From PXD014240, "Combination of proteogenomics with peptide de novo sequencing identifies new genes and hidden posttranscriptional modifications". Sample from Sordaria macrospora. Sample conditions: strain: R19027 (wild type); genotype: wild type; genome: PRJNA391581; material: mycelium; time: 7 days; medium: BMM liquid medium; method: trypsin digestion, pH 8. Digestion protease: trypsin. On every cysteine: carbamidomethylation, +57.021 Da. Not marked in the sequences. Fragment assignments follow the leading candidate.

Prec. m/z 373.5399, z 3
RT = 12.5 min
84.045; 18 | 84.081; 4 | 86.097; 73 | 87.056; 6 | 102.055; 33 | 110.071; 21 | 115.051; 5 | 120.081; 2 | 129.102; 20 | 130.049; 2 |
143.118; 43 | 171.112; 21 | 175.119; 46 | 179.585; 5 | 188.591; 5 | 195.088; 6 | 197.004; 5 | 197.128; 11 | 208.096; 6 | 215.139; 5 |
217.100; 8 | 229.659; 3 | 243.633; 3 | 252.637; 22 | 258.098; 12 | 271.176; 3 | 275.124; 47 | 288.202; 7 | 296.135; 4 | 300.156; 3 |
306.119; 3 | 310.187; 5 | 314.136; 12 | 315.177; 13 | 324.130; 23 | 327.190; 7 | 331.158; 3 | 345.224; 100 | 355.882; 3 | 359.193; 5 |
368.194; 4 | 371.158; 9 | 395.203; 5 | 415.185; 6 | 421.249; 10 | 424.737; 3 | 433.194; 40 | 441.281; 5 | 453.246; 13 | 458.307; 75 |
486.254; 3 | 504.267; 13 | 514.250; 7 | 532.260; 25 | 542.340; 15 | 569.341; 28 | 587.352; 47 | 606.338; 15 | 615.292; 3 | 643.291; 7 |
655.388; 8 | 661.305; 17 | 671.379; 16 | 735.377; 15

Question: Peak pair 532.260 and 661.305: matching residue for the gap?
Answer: The gap comes to 129.045. The residue that fits is glutamate (E), residue mass 129.043.

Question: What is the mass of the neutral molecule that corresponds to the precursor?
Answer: A neutral mass of 1117.598 Da follows from (m/z − 1.00728) × 3.

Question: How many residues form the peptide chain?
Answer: 10 residues in total.

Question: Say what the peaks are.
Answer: 175.119 [y1+ +R], 288.202 [y2+ +L], 345.224 [y3+ +G], 458.307 [y4+ +L], 229.659 [y4++], 587.352 [y5+ +E], 275.124 [b2+ +HH], 188.591 [b3++ +T], 433.194 [b4+ +G], 217.100 [b4++], 532.260 [b5+ +V], 661.305 [b6+ +E], 331.158 [b6++], 271.176 [y2-NH3+], 441.281 [y4-NH3+], 569.341 [y5-H2O+], 179.585 [b3-H2O++], 415.185 [b4-H2O+], 208.096 [b4-H2O++], 514.250 [b5-H2O+], 643.291 [b6-H2O+], 504.267 [a5+], 143.118 [int LG-CO], 171.112 [int LG], 296.135 [int HTG], 300.156 [int ELG], 395.203 [int HTGV], 84.045 [immonium E-H2O], 86.097 [immonium L/I], 102.055 [immonium E], 110.071 [immonium H]

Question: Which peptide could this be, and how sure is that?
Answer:
* HHTGVELGLR - 99%

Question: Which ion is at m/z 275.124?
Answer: What appears at m/z 275.124 is b2+, namely the first 2 residues (HH), charge 1+.

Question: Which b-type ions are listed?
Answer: b2, b3, b4, b5 and b6.

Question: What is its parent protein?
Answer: chitinase (SMACR_07398, A0A8S8ZNH4), residues 227 to 236.